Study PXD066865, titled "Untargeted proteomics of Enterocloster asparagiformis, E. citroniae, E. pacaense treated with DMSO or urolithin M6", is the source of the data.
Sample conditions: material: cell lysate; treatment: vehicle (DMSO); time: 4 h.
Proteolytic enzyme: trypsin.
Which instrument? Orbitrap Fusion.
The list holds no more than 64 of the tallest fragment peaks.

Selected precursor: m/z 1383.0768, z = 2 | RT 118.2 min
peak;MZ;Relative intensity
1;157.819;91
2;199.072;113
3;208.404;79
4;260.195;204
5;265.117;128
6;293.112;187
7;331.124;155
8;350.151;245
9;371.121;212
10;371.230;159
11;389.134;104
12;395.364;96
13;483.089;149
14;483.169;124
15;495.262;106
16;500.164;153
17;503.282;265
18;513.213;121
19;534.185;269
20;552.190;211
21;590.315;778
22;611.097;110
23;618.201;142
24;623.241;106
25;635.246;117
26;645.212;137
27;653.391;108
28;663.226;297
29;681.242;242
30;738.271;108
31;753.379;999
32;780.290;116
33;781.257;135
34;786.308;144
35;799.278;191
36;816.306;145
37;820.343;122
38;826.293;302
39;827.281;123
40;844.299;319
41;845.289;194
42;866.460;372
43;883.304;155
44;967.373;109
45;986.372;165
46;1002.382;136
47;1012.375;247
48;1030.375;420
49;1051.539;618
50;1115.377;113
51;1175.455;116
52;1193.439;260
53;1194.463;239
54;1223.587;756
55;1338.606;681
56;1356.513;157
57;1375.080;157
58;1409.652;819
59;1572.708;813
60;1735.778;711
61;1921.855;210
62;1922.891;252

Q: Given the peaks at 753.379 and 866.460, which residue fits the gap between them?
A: The interval measures 113.081 and matches leucine or isoleucine (L/I), residue mass 113.084.

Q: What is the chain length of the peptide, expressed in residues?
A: 23 residues in total.

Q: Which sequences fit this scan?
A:
* YEDGSEYWYYADGDGQIYSNEIK, very high

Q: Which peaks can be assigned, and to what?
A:
y6+ 753.379
y13+ 1409.652
y14+ 1572.708
y5+ 590.315
y11+ 1223.587
y15+ 1735.778
y12+ 1338.606
y9+ 1051.539
b8+ 1030.375
y7+ 866.460
b7+ 844.299
b7-H2O+ 826.293
b6-H2O+ 663.226
b5-H2O+ 534.185
y4+ 503.282
b9+ 1193.439
b8-H2O+ 1012.375
int. YW 350.151
b6+ 681.242
b5+ 552.190
y16+ 1921.855
y2+ 260.195
b2+ 293.112
y3-H2O+ 371.230
b10+ 1356.513
int. SNE 331.124
a7+ 816.306
a8+ 1002.382
a2+ 265.117
int. YWY 513.213

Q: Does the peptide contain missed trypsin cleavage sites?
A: No missed sites.